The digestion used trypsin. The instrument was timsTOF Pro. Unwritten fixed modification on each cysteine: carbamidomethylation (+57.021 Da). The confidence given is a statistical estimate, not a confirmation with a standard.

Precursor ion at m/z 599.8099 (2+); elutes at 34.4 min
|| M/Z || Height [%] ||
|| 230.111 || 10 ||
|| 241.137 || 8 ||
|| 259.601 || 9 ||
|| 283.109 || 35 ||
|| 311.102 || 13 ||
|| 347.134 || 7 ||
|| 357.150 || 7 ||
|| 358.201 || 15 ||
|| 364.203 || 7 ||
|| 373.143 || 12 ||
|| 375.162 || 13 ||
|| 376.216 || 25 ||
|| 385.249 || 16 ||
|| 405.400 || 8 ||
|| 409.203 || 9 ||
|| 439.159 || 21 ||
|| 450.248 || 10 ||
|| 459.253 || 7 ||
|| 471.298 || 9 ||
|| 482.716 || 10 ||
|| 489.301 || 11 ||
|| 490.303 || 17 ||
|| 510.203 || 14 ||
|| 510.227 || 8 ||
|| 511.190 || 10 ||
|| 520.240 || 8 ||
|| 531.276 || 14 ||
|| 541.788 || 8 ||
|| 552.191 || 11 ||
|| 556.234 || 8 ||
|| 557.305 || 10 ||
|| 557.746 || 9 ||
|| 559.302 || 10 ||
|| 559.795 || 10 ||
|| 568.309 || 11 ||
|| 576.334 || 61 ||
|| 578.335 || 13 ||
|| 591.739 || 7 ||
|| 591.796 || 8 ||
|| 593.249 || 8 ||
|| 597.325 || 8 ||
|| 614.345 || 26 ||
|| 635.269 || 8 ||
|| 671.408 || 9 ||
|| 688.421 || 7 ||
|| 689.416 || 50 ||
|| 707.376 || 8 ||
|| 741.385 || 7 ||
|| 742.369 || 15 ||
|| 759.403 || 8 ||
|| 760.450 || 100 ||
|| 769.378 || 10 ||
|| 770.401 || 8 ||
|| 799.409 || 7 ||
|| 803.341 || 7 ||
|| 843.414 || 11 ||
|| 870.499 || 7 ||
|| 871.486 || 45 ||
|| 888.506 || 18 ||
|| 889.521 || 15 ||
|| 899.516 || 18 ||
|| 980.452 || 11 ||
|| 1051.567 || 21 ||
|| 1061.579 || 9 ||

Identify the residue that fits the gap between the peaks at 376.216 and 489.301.
The gap is 113.085, which matches leucine or isoleucine (L/I), residue mass 113.084.

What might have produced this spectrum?
M(+15.99)YQALSLTQK
Probability correct: 0.99

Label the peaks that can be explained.
230.111 [int. TQ] | 283.109 [a2] | 311.102 [b2] | 358.201 [y3-H2O] | 375.162 [b3-CH4SO] | 376.216 [y3] | 439.159 [b3] | 471.298 [y4-H2O] | 489.301 [y4] | 510.203 [b4] | 559.302 [y5-NH3] | 576.334 [y5] | 671.408 [y6-H2O] | 689.416 [y6] | 759.403 [b7-CH4SO] | 760.450 [y7] | 870.499 [y8-H2O] | 871.486 [y8-NH3] | 888.506 [y8] | 1051.567 [y9]

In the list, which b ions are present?
b2, b3 and b4.